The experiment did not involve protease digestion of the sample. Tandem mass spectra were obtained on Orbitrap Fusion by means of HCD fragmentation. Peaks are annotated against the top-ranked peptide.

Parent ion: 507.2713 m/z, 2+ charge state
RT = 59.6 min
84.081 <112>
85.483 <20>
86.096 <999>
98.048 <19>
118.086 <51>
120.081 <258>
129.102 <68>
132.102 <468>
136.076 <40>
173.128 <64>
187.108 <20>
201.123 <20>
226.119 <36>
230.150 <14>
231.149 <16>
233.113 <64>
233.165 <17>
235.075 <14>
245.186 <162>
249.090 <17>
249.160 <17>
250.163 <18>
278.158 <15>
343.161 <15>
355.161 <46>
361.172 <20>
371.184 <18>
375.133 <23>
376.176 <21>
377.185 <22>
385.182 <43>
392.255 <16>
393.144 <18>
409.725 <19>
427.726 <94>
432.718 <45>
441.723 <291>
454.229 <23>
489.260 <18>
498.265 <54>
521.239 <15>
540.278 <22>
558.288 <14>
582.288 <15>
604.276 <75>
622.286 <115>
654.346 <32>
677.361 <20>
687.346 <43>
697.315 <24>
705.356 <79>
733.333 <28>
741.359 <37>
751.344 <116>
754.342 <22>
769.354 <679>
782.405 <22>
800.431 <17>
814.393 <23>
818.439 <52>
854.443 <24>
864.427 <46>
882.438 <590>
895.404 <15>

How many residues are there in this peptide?
The peptide has 9 residues.

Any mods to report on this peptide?
Yes. Modification list: oxidation on M3.

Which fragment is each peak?
84.081: immonium K-NH3, 86.096: immonium L/I, 120.081: immonium F, 132.102: y1, 230.150: b2, 235.075: M[+15.9949]S internal, 245.186: y2, 249.090: TM[+15.9949] internal, 376.176: b7-H2O++, 377.185: b3, 385.182: b7++, 392.255: y3, 393.144: TM[+15.9949]SG internal, 432.718: b8-H2O++, 441.723: b8++, 498.265: p-H2O++, 521.239: b5, 558.288: b6-CH4SO, 604.276: b6-H2O, 622.286: b6, 705.356: b7-CH4SO, 741.359: a7, 751.344: b7-H2O, 769.354: b7, 818.439: b8-CH4SO, 854.443: a8, 864.427: b8-H2O, 882.438: b8

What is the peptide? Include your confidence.
KTM[+15.9949]SGTFLL
Probability correct: 99%
Further peaks fit a co-eluting peptide: SLPQEVQDV, 2+, precursor 507.76. Ions: 118.086: y1, 201.123: b2, 233.113: y2, 361.172: y3, 654.346: b6, 782.405: b7, 814.393: y7